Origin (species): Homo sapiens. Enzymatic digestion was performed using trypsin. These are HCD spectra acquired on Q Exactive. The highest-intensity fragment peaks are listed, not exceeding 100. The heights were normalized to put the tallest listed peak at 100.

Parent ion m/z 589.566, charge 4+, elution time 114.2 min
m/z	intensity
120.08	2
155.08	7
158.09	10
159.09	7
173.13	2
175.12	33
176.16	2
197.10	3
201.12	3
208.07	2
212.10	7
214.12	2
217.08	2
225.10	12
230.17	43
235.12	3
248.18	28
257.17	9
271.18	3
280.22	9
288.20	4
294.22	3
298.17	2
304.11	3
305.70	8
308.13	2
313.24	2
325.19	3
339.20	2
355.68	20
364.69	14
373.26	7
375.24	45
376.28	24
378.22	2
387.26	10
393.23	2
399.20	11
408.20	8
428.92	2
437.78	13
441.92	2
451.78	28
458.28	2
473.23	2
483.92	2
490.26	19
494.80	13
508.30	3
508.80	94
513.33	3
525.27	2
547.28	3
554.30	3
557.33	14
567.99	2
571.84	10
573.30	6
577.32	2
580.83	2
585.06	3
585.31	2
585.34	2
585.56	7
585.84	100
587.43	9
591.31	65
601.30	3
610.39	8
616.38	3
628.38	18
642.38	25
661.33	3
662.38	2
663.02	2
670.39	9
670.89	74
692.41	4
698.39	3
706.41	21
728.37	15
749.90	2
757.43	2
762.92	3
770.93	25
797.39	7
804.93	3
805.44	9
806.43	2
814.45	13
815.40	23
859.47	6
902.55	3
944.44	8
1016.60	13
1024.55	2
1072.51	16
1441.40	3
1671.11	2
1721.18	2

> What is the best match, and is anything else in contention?
[TMT6plex]-K[TMT6plex]WENPGLGAESHTDSLR
Confidence: 99%

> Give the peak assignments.
175.12: y1+ +R
288.20: y2+ +L
375.24: y3+ +S
490.26: y4+ +D
591.31: y5+ +T
728.37: y6+ +H
364.69: y6++
815.40: y7+ +S
408.20: y7++
944.44: y8+ +E
1072.51: y10+ +GA
587.43: b1+ +[TMT6plex]-K[TMT6plex]
294.22: b1++
387.26: b2++ +W
902.55: b3+ +E
451.78: b3++
1016.60: b4+ +N
508.80: b4++
557.33: b5++ +P
585.84: b6++ +G
642.38: b7++ +L
670.89: b8++ +G
706.41: b9++ +A
770.93: b10++ +E
814.45: b11++ +S
158.09: y1-NH3+
271.18: y2-NH3+
473.23: y4-NH3+
573.30: y5-H2O+
355.68: y6-H2O++
797.39: y7-H2O+
399.20: y7-H2O++
661.33: y13-H2O++
577.32: b6-NH3++
662.38: b8-NH3++
805.44: b11-H2O++
585.06: prec-H2O++++
585.31: prec-NH3++++
155.08: int. PG
173.13: int. SL-CO
197.10: int. SH-CO
201.12: int. SL
212.10: int. NP
217.08: int. ES
225.10: int. SH
304.11: int. TDS
325.19: int. PGLG
525.27: int. PGLGAE
159.09: immonium W
230.17: tag ion
585.56: prec-NH3++++ isotope

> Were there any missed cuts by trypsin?
The chain stayed uncut after K1, which makes 1.

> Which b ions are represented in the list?
b1, b2, b3, b4, b5, b6, b7, b8, b9, b10 and b11.